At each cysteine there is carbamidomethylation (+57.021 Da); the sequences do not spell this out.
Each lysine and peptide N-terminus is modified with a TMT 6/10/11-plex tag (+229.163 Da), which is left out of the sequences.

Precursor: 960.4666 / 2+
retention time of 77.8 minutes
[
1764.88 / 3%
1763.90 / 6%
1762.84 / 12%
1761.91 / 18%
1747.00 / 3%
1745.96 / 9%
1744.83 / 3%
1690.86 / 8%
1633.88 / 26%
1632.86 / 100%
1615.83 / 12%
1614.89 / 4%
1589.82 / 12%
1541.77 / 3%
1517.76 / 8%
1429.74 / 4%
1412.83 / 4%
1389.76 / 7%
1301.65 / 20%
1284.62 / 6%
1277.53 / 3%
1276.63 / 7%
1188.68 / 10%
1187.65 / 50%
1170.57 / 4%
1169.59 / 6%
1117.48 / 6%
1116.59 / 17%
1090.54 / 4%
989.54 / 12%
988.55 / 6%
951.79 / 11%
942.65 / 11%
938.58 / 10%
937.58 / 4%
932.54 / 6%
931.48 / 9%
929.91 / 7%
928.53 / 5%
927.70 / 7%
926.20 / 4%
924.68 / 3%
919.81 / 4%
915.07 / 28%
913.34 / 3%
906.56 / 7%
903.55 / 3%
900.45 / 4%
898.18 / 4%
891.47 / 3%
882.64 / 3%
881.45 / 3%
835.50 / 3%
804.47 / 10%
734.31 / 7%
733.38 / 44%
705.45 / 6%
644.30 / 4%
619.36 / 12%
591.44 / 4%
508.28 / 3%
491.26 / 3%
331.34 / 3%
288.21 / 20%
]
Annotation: [(288.21, "y2"), (644.30, "y5"), (804.47, "y6"), (989.54, "y8"), (1090.54, "y9"), (1187.65, "y10"), (1301.65, "y11"), (1429.74, "y12"), (1589.82, "y13"), (331.34, "b1"), (491.26, "b2"), (619.36, "b3"), (733.38, "b4"), (931.48, "b6"), (988.55, "b7"), (1116.59, "b8"), (1276.63, "b9"), (1389.76, "b10"), (1517.76, "b11"), (1632.86, "b12"), (1745.96, "b13"), (1169.59, "y10-H2O"), (1284.62, "y11-NH3"), (913.34, "b6-H2O"), (1614.89, "b12-H2O"), (1615.83, "b12-NH3"), (591.44, "a3"), (705.45, "a4"), (903.55, "a6"), (951.79, "precursor-H2O 2+"), (734.31, "b4 isotope"), (1117.48, "b8 isotope"), (1188.68, "y10 isotope"), (1277.53, "b9 isotope"), (1633.88, "b12 isotope"), (1747.00, "b13 isotope")]
Likeliest peptide: TCQNPTGQCLQDLR (confidence 0.99)
PTMs: only the fixed ones; Theoretical neutral mass: 1918.9192 Da; Mass error: -0.3 ppm; Share of listed intensity explained: 72%; Bond coverage: 13 of 13; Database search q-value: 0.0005; Order taken from the database: none

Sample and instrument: organism=Mus musculus. The digesting enzyme was trypsin. Instrument: Orbitrap Fusion Lumos; fragmentation: CID. MS2 resolution: low (0.5 m/z tolerance).